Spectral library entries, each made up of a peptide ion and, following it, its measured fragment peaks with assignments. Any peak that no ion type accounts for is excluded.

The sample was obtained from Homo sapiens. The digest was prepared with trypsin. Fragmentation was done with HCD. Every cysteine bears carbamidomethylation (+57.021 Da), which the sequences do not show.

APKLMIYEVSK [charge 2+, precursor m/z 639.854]
102.057   215 <E immonium>
104.055   191 <M immonium>
129.105   566 <y1-H2O>
130.089   257 <y1-NH3>
136.078   366 <Y immonium>
141.105   725 <a2>
147.115   512 <y1>
169.100   504 <b2>
245.136   110 <int. LM>
392.188   123 <int. YEV>
462.264   255 <y4>
625.331   615 <y5>
738.417   618 <y6>
869.460   989 <y7>
982.546   1000 <y8>
Chance of being right: 99%

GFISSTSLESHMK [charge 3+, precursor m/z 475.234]
102.055   95 <E immonium>
104.053   75 <M immonium>
110.071   247 <H immonium>
120.081   1000 <F immonium>
129.102   149 <y1-H2O>
130.086   92 <y1-NH3>
147.112   182 <y1>
173.128   134 <int. IS-CO>
177.101   668 <a2>
189.087   66 <int. ST>
201.123   177 <int. IS>
205.097   184 <b2>
502.244   111 <y4>
553.759   95 <y10^2>
631.285   163 <y5>
744.369   99 <y6>
831.400   188 <y7>
932.446   72 <y8>
1019.485   68 <y9>
1106.517   81 <y10>
Chance of being right: 99%

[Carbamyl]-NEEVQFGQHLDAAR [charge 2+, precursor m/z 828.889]
102.055   183 <E immonium>
110.072   324 <H immonium>
158.056   658 <b1>
175.119   873 <y1>
259.092   480 <int. EE>
270.071   377 <b2-NH3>
287.098   924 <b2>
317.192   1000 <y3>
399.113   340 <b3-NH3>
416.140   876 <b3>
432.221   344 <y4>
507.758   167 <y9^2>
515.209   158 <b4>
545.303   252 <y5>
682.363   434 <y6>
867.442   718 <y8>
1014.513   545 <y9>
1125.539   158 <y10-NH3>
1142.569   363 <y10>
1499.720   162 <y13>
Chance of being right: 99%

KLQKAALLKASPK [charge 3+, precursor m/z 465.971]
101.071   62 <Q immonium>
129.102   1000 <y1-H2O>
130.086   62 <y1-NH3>
147.112   80 <y1>
244.165   143 <y2>
384.223   51 <y4-H2O>
402.234   68 <y4>
512.316   48 <y5-H2O>
530.327   106 <y5>
568.862   49 <y11-H2O^2>
569.359   101 <y11-NH3^2>
634.404   73 <y12^2>
643.415   91 <y6>
898.560   52 <y9>
Chance of being right: 99%